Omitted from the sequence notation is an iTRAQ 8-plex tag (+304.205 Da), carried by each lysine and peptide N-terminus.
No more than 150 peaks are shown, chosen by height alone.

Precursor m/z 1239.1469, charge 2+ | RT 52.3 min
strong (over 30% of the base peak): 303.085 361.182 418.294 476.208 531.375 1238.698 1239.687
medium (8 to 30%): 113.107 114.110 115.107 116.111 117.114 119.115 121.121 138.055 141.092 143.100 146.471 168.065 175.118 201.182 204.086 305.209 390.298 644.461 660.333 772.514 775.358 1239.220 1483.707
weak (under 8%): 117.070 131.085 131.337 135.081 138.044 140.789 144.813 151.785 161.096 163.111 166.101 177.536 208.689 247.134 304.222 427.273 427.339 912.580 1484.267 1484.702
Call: ILLQGTPVAQM[+15.9949]TEDAIDGER
Posterior probability: 0.85
Also possible: ILLQGTP[+15.9949]VAQMTEDAIDGER [0.05]
Positional isomers that this scan does not fully resolve.
Modified residues: oxidation on M11
Molecular formula: C98[13C]7H177N28[15N]O37S
Calculated mass: 2476.2786 Da
Matched intensity: 52%
Backbone bonds with an ion: 9 of 19
Protein match: Complement C3 (C3, Q2UVX4)
Precursor neutral mass: 2476.279 Da
Fragment ions under the best match:
y3 361.182
b1 418.294
b2 531.375
y4 476.208
tag ion 305.209
reporter 119.115
y6 660.333
y1 175.118
reporter 121.121
reporter 117.114
reporter 115.107
b3 644.461
reporter 113.107
reporter 116.111
reporter 114.110
y7 775.358
b4 772.514
a1 390.298
b6-H2O 912.580

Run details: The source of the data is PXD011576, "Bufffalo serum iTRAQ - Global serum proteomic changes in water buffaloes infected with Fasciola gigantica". Source species: Bos taurus. The study examines how infection with the liver fluke Fasciola gigantica changes the serum proteome of water buffaloes, in search of diagnostic biomarkers. Infected and mock-infected buffaloes were sampled at 3, 42 and 70 days post-infection, and pooled serum samples were compared by iTRAQ 8-plex labelling. Selected proteins were then validated by PRM. Experimental condition: material: serum; extract: abundant protein depletion (ProteoMiner), tryptic peptides. Peptides were generated by digestion with trypsin. Recorded with HCD fragmentation (instrument: LTQ Orbitrap).